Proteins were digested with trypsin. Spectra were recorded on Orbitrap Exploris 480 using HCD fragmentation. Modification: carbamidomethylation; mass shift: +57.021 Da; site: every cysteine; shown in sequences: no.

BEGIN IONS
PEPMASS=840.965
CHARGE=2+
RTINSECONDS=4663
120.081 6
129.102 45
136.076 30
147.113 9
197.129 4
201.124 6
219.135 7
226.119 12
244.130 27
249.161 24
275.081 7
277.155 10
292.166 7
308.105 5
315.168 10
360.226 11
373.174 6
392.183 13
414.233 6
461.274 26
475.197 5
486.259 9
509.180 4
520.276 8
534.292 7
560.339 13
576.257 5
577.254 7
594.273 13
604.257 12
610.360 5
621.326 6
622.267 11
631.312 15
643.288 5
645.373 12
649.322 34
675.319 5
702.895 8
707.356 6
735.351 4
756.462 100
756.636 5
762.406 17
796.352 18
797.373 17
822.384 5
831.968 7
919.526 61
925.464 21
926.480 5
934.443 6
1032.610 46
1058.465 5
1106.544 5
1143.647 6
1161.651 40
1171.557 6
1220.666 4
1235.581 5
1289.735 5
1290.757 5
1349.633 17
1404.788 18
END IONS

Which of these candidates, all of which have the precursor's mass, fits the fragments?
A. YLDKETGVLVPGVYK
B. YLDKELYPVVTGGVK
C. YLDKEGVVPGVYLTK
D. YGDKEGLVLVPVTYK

Answer: B

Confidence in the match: firm
What each peak is: 129.102 = y1-H2O; 136.076 = immonium Y; 147.113 = y1; 197.129 = int PV; 201.124 = int VT; 244.130 = int DK; 249.161 = a2; 277.155 = b2; 315.168 = int VTGG; 360.226 = y4; 373.174 = int DKE; 392.183 = b3; 461.274 = y5; 486.259 = int LDKE; 520.276 = b4; 534.292 = int KELY; 560.339 = y6; 621.326 = a5; 631.312 = b5-H2O; 645.373 = y12(2+); 649.322 = b5; 702.895 = y13(2+); 756.462 = y8; 762.406 = b6; 831.968 = parent-H2O(2+); 919.526 = y9; 925.464 = b7; 1032.610 = y10; 1143.647 = y11-H2O; 1161.651 = y11; 1220.666 = b10; 1289.735 = y12; 1404.788 = y13